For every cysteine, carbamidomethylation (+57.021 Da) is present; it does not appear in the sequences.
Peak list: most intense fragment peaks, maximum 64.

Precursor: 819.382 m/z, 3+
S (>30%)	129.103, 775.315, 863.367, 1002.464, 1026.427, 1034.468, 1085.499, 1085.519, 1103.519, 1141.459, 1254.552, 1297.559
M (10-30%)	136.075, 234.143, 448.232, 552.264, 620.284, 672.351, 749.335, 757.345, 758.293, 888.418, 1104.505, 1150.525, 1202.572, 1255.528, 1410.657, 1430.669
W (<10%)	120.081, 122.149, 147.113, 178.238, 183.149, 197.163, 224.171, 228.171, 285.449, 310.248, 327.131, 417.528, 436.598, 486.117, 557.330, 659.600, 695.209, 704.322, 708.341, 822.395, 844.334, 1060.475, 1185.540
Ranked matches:
1. KLDSIDSENTVLDYNEGDDVSK	99%
PTMs: none
Chemical formula: C102H162N26O44
Matched intensity: 61%
Backbone bonds with an ion: 14 of 21
From protein: Zinc finger protein on ecdysone puffs isoform X1 (LOC113494806, A0A7E5VLA1)
Position in protein: 399-420
Observed mass: 2455.124 Da
Order not fixed by the main ion series: K1-I5, S7-E8, G17-D18, D19-V20
Assigned peaks: [(129.103, "y1-18"), (136.075, "imm(Y)"), (147.113, "y1"), (224.171, "b2-18"), (234.143, "y2"), (448.232, "y4"), (552.264, "b10^2"), (557.330, "b5"), (620.284, "y6"), (672.351, "b6"), (749.335, "y7"), (863.367, "y8"), (888.418, "b8"), (1002.464, "b9"), (1026.427, "y9"), (1085.519, "b10-18"), (1103.519, "b10"), (1141.459, "y10"), (1185.540, "b11-17"), (1202.572, "b11"), (1254.552, "y11"), (1430.669, "b13")]

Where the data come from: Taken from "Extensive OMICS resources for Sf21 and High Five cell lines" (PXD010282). Species in the dataset: Spodoptera frugiperda and Trichoplusia ni. Recorded for this sample: strain: High Five; material: cells; extract: tryptic peptides, high pH reversed-phase prefractionated; method: MaxQuant Andromeda peak list, HCD FTMS. Enzyme used for proteolysis: trypsin. The software merged each recognised isotope cluster into one peak at charge 1.